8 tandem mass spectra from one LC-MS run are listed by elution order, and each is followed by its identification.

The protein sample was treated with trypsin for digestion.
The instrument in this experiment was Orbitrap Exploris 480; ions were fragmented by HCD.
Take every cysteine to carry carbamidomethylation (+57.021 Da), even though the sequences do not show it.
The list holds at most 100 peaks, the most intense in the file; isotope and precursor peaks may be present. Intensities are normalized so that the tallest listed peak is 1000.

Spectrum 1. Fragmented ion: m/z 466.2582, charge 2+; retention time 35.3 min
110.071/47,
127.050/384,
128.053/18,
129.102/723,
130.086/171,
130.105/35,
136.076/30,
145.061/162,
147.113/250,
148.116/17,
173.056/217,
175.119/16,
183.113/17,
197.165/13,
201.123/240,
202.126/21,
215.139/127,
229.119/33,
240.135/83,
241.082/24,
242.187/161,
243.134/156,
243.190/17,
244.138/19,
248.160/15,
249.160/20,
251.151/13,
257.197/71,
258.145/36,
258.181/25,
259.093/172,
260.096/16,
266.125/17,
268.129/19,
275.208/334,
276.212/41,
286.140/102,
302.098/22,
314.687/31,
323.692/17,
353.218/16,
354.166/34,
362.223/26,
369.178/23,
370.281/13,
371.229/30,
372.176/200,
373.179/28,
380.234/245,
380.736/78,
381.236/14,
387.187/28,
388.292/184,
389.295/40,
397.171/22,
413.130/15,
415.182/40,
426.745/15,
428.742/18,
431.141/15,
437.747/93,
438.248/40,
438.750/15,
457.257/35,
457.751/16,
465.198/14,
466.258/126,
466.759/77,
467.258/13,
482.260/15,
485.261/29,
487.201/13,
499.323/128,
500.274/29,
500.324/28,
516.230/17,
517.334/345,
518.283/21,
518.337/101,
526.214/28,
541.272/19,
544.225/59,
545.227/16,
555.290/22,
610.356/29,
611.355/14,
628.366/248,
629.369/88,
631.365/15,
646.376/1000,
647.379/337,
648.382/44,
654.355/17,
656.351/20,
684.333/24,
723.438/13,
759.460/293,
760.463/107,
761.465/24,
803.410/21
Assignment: GDIEEIKK (99%)
Monoisotopic mass: 930.5022 Da
Assigned peaks: 129.102 y1-H2O | 130.086 y1-NH3 | 130.105 y1-H2O+i | 145.061 a2 | 147.113 y1 | 148.116 y1+i | 173.056 b2 | 201.123 internal DI-CO | 202.126 internal DI-CO+i | 215.139 internal IE-CO | 229.119 internal DI | 241.082 internal EE-H2O | 242.187 internal IK | 243.134 internal IE | 243.190 internal IK+i | 244.138 internal IE+i | 257.197 y2-H2O | 258.145 a3 | 258.181 y2-NH3 | 259.093 internal EE | 260.096 internal EE+i | 268.129 b3-H2O | 275.208 y2 | 276.212 y2+i | 286.140 b3 | 314.687 y5-H2O^2 | 323.692 y5^2 | 354.166 internal IEE-H2O | 370.281 y3-H2O | 371.229 y6-H2O^2 | 372.176 internal IEE | 373.179 internal IEE+i | 380.234 y6^2 | 380.736 y6^2+i | 381.236 y6^2+2i | 387.187 a4 | 388.292 y3 | 389.295 y3+i | 397.171 b4-H2O | 415.182 b4 | 428.742 y7-H2O^2 | 437.747 y7^2 | 438.248 y7^2+i | 438.750 y7^2+2i | 457.257 precursor-H2O^2 | 466.258 precursor^2 | 466.759 precursor^2+i | 467.258 precursor^2+2i | 485.261 internal IEEI | 487.201 internal DIEE | 499.323 y4-H2O | 500.274 internal EEIK | 500.324 y4-H2O+i | 516.230 a5 | 517.334 y4 | 518.337 y4+i | 526.214 b5-H2O | 544.225 b5 | 545.227 b5+i | 628.366 y5-H2O | 629.369 y5-H2O+i | 646.376 y5 | 647.379 y5+i | 648.382 y5+2i | 759.460 y6 | 760.463 y6+i | 761.465 y6+2i

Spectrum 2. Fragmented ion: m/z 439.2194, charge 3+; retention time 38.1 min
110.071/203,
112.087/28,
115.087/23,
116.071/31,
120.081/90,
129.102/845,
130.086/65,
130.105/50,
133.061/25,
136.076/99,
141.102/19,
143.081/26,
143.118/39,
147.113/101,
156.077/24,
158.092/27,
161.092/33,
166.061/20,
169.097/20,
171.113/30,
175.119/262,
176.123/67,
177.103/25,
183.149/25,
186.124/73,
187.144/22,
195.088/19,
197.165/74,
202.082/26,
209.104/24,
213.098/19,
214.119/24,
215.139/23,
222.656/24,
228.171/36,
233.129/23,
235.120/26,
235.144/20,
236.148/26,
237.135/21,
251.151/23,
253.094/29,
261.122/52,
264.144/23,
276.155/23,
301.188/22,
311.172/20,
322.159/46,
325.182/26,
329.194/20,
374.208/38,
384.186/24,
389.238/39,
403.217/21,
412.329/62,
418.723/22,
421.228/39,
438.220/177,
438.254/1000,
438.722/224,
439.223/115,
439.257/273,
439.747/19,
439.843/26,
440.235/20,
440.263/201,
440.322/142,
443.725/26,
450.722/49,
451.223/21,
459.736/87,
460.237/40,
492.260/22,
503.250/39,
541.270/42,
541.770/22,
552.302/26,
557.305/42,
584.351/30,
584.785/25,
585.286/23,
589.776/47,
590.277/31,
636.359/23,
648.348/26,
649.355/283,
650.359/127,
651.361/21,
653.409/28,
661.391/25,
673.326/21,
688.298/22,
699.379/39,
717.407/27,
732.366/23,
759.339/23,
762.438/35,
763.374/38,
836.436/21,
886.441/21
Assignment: TSNIHDGVAM[Oxidation]VR (99%)
Monoisotopic mass: 1314.6350 Da
Assigned peaks: 110.071 imm H | 112.087 imm R-NH3 | 158.092 y1-NH3 | 161.092 a2 | 175.119 y1 | 176.123 y1+i | 418.723 y8-CH4SO^2 | 450.722 y8^2 | 451.223 y8^2+i | 492.260 y4 | 584.351 y6-CH4SO | 648.348 y6 | 699.379 y7-CH4SO | 763.374 y7 | 836.436 y8-CH4SO

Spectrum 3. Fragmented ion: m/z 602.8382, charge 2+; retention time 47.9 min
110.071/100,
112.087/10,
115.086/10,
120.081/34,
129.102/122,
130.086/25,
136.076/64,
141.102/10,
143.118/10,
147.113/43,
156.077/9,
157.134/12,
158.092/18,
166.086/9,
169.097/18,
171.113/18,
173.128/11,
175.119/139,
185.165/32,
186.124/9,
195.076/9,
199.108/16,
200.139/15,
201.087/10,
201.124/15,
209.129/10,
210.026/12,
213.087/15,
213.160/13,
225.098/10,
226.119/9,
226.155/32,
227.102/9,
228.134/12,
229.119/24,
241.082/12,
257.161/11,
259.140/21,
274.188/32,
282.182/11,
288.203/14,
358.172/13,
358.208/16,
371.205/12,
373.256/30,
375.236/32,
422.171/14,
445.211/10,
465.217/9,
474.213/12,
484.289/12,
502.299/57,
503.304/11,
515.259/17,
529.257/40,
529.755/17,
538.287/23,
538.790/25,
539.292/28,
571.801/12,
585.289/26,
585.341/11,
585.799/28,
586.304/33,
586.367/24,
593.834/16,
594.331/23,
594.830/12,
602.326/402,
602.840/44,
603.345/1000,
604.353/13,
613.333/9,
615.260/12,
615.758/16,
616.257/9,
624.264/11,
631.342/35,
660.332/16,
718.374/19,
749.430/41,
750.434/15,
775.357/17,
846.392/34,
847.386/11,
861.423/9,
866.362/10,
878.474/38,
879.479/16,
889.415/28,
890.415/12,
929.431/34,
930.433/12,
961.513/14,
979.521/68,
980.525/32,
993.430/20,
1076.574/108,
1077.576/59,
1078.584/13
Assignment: KPTEYGIQLR (99%)
Monoisotopic mass: 1203.6612 Da
Assigned peaks: 112.087 imm R-NH3 | 136.076 imm Y | 158.092 y1-NH3 | 175.119 y1 | 209.129 b2-NH3 | 226.155 b2 | 288.203 y2 | 538.790 y9^2 | 539.292 y9^2+i | 586.367 y5 | 593.834 precursor-H2O^2 | 594.331 precursor-NH3^2 | 594.830 precursor-NH3^2+i | 602.840 precursor^2 | 749.430 y6 | 750.434 y6+i | 878.474 y7 | 879.479 y7+i | 961.513 y8-H2O | 979.521 y8 | 980.525 y8+i | 1076.574 y9 | 1077.576 y9+i | 1078.584 y9+2i

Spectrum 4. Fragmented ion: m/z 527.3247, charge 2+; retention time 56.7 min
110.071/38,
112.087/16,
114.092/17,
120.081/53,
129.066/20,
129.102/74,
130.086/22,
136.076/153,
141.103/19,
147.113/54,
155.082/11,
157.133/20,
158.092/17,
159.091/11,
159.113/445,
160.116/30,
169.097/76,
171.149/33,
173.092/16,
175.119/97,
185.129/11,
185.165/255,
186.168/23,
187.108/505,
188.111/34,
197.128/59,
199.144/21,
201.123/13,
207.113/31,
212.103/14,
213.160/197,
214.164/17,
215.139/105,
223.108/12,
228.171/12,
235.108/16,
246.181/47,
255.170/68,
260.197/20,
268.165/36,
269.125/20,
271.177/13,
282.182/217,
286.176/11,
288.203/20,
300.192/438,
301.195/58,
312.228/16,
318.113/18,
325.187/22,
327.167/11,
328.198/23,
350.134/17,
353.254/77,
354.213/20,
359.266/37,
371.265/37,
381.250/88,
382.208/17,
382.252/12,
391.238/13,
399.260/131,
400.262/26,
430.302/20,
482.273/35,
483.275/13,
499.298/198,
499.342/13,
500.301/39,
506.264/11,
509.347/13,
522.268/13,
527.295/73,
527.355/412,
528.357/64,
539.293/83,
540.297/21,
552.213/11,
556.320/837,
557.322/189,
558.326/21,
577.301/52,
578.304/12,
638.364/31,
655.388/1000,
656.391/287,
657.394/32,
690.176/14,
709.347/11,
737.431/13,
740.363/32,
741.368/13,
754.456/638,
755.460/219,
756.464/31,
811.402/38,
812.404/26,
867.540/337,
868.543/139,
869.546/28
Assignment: SVIVVGPNLR (99%)
Monoisotopic mass: 1052.6342 Da
Assigned peaks: 112.087 imm R-NH3 | 155.082 internal GP | 158.092 y1-NH3 | 159.113 a2 | 160.116 a2+i | 169.097 b2-H2O | 171.149 internal VV-CO | 175.119 y1 | 185.165 internal VI-CO | 186.168 internal VI-CO+i | 187.108 b2 | 188.111 b2+i | 199.144 internal VV | 212.103 internal PN | 213.160 internal VI | 214.164 internal VI+i | 269.125 internal GPN | 271.177 y2-NH3 | 282.182 b3-H2O | 288.203 y2 | 300.192 b3 | 301.195 b3+i | 312.228 internal VIV | 325.187 internal PNL | 328.198 y6^2 | 371.265 a4 | 381.250 b4-H2O | 382.208 internal GPNL | 382.252 b4-H2O+i | 399.260 b4 | 400.262 b4+i | 482.273 y4-NH3 | 483.275 y4-NH3+i | 499.298 y4 | 500.301 y4+i | 539.293 y5-NH3 | 540.297 y5-NH3+i | 556.320 y5 | 557.322 y5+i | 558.326 y5+2i | 638.364 y6-NH3 | 655.388 y6 | 656.391 y6+i | 657.394 y6+2i | 737.431 y7-NH3 | 754.456 y7 | 755.460 y7+i | 756.464 y7+2i | 867.540 y8 | 868.543 y8+i | 869.546 y8+2i

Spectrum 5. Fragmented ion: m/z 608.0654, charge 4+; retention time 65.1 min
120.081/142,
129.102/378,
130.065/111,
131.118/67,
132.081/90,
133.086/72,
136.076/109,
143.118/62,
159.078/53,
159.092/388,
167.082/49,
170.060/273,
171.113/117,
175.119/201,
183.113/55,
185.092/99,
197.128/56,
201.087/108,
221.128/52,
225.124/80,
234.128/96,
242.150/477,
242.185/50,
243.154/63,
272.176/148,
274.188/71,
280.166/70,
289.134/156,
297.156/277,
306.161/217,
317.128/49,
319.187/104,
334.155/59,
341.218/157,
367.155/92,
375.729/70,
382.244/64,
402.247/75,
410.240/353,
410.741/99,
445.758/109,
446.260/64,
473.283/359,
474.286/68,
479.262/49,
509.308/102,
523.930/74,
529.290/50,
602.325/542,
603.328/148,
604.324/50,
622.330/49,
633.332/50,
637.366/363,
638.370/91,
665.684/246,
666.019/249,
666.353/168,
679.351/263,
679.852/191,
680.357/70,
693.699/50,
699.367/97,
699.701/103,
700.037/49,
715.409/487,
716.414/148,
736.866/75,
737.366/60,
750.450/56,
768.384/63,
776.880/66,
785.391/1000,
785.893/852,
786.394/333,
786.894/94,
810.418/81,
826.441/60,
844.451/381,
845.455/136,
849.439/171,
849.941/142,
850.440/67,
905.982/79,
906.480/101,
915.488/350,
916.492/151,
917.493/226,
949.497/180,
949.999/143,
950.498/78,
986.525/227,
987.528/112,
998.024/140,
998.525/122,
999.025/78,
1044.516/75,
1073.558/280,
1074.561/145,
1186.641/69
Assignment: WFTPSLKPDNWNLEEQLRR (99%)
Monoisotopic mass: 2428.2288 Da
Assigned peaks: 120.081 imm F | 159.092 imm W | 175.119 y1 | 306.161 a2 | 334.155 b2 | 479.262 b8^2 | 523.930 y12^3 | 529.290 y8^2 | 604.324 y14^3 | 622.330 y9^2 | 633.332 y15^3 | 665.684 y16^3 | 666.019 y16^3+i | 666.353 y16^3+2i | 679.351 y10^2 | 679.852 y10^2+i | 680.357 y10^2+2i | 699.367 y17^3 | 699.701 y17^3+i | 700.037 y17^3+2i | 736.866 y11^2 | 737.366 y11^2+i | 776.880 y12-NH3^2 | 785.391 y12^2 | 785.893 y12^2+i | 786.394 y12^2+2i | 786.894 y12^2+3i | 810.418 precursor^3 | 849.439 y13^2 | 849.941 y13^2+i | 850.440 y13^2+2i | 905.982 y14^2 | 906.480 y14^2+i | 949.497 y15^2 | 949.999 y15^2+i | 950.498 y15^2+2i | 998.024 y16^2 | 998.525 y16^2+i | 999.025 y16^2+2i
Another precursor seems to contribute: IQVPAQISAAELEAQVR, 3+, precursor 608.34. Ions: 242.150 b2 | 274.188 y2 | 341.218 b3 | 402.247 y3 | 473.283 y4 | 509.308 b5 | 602.325 y5 | 637.366 b6 | 715.409 y6 | 750.450 b7 | 844.451 y7 | 915.488 y8 | 986.525 y9 | 1073.558 y10 | 1186.641 y11

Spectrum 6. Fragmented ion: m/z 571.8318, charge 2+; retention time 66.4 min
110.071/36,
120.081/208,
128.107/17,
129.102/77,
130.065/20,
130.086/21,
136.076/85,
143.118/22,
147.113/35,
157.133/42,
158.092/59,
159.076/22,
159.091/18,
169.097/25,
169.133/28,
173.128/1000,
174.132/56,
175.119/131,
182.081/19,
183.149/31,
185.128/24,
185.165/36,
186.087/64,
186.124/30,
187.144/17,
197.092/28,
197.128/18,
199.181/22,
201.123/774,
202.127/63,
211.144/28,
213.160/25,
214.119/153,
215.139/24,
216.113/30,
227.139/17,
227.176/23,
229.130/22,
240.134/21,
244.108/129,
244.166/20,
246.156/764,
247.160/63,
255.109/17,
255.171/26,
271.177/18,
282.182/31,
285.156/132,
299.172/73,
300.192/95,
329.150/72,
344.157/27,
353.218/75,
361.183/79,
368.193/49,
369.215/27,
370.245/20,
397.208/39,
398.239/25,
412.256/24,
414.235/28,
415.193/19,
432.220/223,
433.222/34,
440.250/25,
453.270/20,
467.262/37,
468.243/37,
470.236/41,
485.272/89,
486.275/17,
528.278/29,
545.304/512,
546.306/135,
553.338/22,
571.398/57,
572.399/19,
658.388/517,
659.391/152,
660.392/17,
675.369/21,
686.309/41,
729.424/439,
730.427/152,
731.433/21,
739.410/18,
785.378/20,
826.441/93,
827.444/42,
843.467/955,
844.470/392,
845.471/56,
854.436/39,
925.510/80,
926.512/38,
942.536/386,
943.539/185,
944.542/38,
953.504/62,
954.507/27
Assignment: SLVNALLADAR (99%)
Monoisotopic mass: 1141.6455 Da
Assigned peaks: 157.133 internal AL-CO | 158.092 y1-NH3 | 173.128 a2 | 174.132 a2+i | 175.119 y1 | 185.128 internal AL | 185.165 internal LV-CO | 186.087 internal NA | 186.124 internal VN-CO | 199.181 internal LL-CO | 201.123 b2 | 202.127 b2+i | 213.160 internal LV | 214.119 internal VN | 227.176 internal LL | 229.130 y2-NH3 | 246.156 y2 | 247.160 y2+i | 282.182 b3-H2O | 285.156 internal VNA | 299.172 internal NAL | 300.192 b3 | 344.157 y3-NH3 | 361.183 y3 | 397.208 b4-NH3 | 398.239 internal LVNA | 412.256 internal NALL | 414.235 b4 | 415.193 y4-NH3 | 432.220 y4 | 433.222 y4+i | 467.262 b5-H2O | 468.243 b5-NH3 | 485.272 b5 | 486.275 b5+i | 528.278 y5-NH3 | 545.304 y5 | 546.306 y5+i | 658.388 y6 | 659.391 y6+i | 660.392 y6+2i | 729.424 y7 | 730.427 y7+i | 731.433 y7+2i | 826.441 y8-NH3 | 827.444 y8-NH3+i | 843.467 y8 | 844.470 y8+i | 845.471 y8+2i | 925.510 y9-NH3 | 926.512 y9-NH3+i | 942.536 y9 | 943.539 y9+i | 944.542 y9+2i

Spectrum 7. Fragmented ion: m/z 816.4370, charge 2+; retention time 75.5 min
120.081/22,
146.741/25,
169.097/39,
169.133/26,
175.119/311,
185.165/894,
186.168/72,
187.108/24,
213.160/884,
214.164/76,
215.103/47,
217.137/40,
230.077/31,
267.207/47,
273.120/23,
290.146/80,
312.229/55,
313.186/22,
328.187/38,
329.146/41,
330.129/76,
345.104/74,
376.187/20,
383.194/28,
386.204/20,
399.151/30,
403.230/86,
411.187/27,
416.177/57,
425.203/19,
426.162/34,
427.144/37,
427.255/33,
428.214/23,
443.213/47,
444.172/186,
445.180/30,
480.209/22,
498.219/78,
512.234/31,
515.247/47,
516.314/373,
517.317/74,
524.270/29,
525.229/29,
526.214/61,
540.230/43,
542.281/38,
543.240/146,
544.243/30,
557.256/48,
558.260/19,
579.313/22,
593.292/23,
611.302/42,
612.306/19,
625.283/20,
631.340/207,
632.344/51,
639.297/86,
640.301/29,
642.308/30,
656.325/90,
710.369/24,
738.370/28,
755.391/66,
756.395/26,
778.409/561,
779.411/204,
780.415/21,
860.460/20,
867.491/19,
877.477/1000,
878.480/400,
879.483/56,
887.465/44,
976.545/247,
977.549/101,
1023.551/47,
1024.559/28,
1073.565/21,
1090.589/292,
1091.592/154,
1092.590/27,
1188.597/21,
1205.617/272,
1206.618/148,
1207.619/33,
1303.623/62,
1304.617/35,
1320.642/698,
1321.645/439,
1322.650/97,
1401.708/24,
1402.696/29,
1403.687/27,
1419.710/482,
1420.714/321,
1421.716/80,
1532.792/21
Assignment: VLVDDNVVFDLLDR (99%)
Monoisotopic mass: 1630.8566 Da
Assigned peaks: 120.081 imm F | 175.119 y1 | 185.165 a2 | 186.168 a2+i | 187.108 internal VD-CO | 213.160 b2 | 214.164 b2+i | 215.103 internal VD | 230.077 internal DN | 273.120 y2-NH3 | 290.146 y2 | 312.229 b3 | 313.186 internal NVV | 328.187 internal LVD | 329.146 internal DNV | 330.129 internal VDD | 345.104 internal DDN | 376.187 internal FDL | 386.204 y3-NH3 | 403.230 y3 | 427.255 b4 | 428.214 internal DNVV | 443.213 internal LVDD | 444.172 internal VDDN | 445.180 internal VDDN+i | 516.314 y4 | 517.317 y4+i | 524.270 b5-H2O | 542.281 b5 | 631.340 y5 | 632.344 y5+i | 639.297 b6-NH3 | 640.301 b6-NH3+i | 656.325 b6 | 738.370 b7-NH3 | 755.391 b7 | 756.395 b7+i | 778.409 y6 | 779.411 y6+i | 780.415 y6+2i | 877.477 y7 | 878.480 y7+i | 879.483 y7+2i | 976.545 y8 | 977.549 y8+i | 1073.565 y9-NH3 | 1090.589 y9 | 1091.592 y9+i | 1092.590 y9+2i | 1188.597 y10-NH3 | 1205.617 y10 | 1206.618 y10+i | 1207.619 y10+2i | 1303.623 y11-NH3 | 1304.617 y11-NH3+i | 1320.642 y11 | 1321.645 y11+i | 1322.650 y11+2i | 1401.708 y12-H2O | 1402.696 y12-NH3 | 1403.687 y12-NH3+i | 1419.710 y12 | 1420.714 y12+i | 1421.716 y12+2i | 1532.792 y13

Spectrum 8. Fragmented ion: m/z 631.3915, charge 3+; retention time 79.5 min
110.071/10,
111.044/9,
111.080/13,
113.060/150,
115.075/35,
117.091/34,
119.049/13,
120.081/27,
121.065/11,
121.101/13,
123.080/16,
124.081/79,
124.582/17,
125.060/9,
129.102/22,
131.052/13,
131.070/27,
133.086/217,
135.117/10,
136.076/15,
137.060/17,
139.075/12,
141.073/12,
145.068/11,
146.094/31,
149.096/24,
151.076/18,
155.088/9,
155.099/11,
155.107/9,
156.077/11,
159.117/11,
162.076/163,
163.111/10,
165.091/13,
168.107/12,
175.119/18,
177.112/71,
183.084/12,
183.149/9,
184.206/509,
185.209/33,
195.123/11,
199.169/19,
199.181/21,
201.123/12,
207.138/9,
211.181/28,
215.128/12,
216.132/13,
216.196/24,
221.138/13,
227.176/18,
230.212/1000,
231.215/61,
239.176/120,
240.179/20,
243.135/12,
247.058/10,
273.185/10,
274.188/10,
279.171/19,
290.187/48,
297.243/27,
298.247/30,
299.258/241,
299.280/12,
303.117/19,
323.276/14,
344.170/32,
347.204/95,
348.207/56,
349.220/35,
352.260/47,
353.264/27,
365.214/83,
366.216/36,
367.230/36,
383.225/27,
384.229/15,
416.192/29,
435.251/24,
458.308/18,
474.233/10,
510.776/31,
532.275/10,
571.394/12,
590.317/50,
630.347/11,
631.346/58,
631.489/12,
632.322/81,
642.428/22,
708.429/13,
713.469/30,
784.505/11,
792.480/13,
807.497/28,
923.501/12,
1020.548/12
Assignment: VPILLDGVISTAAALIAVR (90%)
Monoisotopic mass: 1891.1506 Da
Assigned peaks: 175.119 y1 | 458.308 y4 | 571.394 y5 | 642.428 y6 | 708.429 b7 | 713.469 y7 | 784.505 y8 | 807.497 b8